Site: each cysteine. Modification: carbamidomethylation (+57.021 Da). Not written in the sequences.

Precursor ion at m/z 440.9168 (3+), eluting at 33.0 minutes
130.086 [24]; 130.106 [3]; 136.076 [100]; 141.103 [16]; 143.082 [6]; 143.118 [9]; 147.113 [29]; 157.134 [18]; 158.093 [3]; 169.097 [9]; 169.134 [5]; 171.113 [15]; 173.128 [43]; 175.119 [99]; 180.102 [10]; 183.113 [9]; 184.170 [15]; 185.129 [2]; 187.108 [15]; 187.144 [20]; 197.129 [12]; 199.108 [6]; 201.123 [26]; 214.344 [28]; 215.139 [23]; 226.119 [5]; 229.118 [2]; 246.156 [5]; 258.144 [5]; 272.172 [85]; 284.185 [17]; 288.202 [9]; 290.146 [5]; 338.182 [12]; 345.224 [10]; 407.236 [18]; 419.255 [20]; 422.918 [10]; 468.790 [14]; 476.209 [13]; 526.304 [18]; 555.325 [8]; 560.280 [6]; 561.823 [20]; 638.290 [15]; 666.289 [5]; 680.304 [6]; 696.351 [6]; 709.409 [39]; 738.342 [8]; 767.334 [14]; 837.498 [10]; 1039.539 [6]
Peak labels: y1 at 175.12 | y3 at 345.22 | y7 at 709.41 | y8 at 837.50 | y8++ at 419.26 | y9++ at 468.79 | y10++ at 526.30 | y11++ at 561.82 | y12+++ at 407.24 | b2 at 199.11 | y1-NH3 at 158.09 | a2 at 171.11
Match: TPADVKGGHLAVR, 99%
PTMs: none | Formula: C57H97N19O17 | Calculated mass: 1319.7310 Da | Backbone bonds with an ion: 8 of 12 | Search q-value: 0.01 | Neutral mass: 1319.729 Da | Order not fixed by the main ion series: G7-L10, A11-V12

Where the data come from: Enzyme used for proteolysis: trypsin. The instrument in this experiment was Q Exactive.